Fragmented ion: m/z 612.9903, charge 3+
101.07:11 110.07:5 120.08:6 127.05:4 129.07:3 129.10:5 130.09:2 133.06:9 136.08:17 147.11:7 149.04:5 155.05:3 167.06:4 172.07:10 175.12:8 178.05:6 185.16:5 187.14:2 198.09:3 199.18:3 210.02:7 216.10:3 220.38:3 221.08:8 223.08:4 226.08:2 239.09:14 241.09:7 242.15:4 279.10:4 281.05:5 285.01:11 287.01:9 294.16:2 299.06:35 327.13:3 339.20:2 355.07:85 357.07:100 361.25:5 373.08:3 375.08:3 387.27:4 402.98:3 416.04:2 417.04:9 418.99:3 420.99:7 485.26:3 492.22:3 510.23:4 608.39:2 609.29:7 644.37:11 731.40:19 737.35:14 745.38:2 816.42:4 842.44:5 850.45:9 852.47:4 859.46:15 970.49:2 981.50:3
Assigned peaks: 101.07 Imm-Q, 110.07 Imm-H, 129.10 a2, 175.12 y1, 198.09 internal-SGA-H2O, 216.10 internal-SGA, 294.16 b3, 387.27 y3, 485.26 y9-H2O²⁺, 492.22 b5-H2O, 510.23 b5, 609.29 b6, 644.37 y6, 731.40 y7, 737.35 b7, 842.44 y8-NH3, 850.45 b8, 859.46 y8, 970.49 y9-NH3
Best candidate: GVHSEVQLQQSGAELVR [0.99]
Modified residues: none | Theoretical neutral mass: 1835.9490 Da | Error: +0.1 ppm | Share of listed intensity explained: 23% | Specificity: one end was not made by the enzyme | Order taken from the database: G1-H3, S4-E5, G12-E14, L15-V16

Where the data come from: This sample is of Homo sapiens origin. Recorded for this sample: material: sperm; treatment: IgG control immunoprecipitation; extract: immunoprecipitate, in-gel digest. Peptides were produced with trypsin as the protease. Instrument used: Orbitrap Fusion. Processing: isotope clusters collapsed and converted to charge 1; other peaks left as measured.